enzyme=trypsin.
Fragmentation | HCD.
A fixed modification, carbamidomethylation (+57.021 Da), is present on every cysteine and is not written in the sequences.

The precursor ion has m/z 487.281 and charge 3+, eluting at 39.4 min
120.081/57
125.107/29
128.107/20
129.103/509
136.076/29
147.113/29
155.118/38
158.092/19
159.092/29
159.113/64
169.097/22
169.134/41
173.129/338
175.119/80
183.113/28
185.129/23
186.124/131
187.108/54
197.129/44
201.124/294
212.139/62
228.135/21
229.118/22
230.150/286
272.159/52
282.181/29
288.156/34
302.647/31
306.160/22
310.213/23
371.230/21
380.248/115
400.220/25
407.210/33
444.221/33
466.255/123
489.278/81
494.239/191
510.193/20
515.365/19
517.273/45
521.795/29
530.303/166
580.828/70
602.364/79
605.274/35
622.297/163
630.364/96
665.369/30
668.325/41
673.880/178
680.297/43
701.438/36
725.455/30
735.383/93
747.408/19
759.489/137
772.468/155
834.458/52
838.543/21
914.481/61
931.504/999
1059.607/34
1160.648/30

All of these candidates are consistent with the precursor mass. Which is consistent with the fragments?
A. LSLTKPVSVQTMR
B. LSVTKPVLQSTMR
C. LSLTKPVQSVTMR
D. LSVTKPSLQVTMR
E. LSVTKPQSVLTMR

Answer: B (LSVTKPVLQSTMR). For the b and y ions, the match counts are 6 for A, 18 for B, 6 for C, 14 for D and 13 for E.

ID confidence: 0.99
Identified fragments:
931.504 → y8
173.129 → a2
201.124 → b2
230.150 → TK internal
494.239 → y4
673.880 → y12^2
530.303 → y9^2
622.297 → y5
466.255 → y8^2
630.364 → y11^2
735.383 → y6
175.119 → y1
580.828 → y10^2
159.113 → SV-CO internal
212.139 → TK-H2O internal
914.481 → y8-NH3
187.108 → SV internal
834.458 → y7
197.129 → PV internal
169.134 → PV-CO internal
605.274 → y5-NH3
288.156 → SVT internal
1059.607 → y9
407.210 → y3
302.647 → y5-H2O^2
665.369 → y12-NH3^2
1160.648 → y10
725.455 → b7
521.795 → y9-NH3^2
282.181 → b3-H2O
183.113 → b2-H2O
310.213 → PVL internal
169.097 → SV-H2O internal
306.160 → y2
838.543 → b8
158.092 → y1-NH3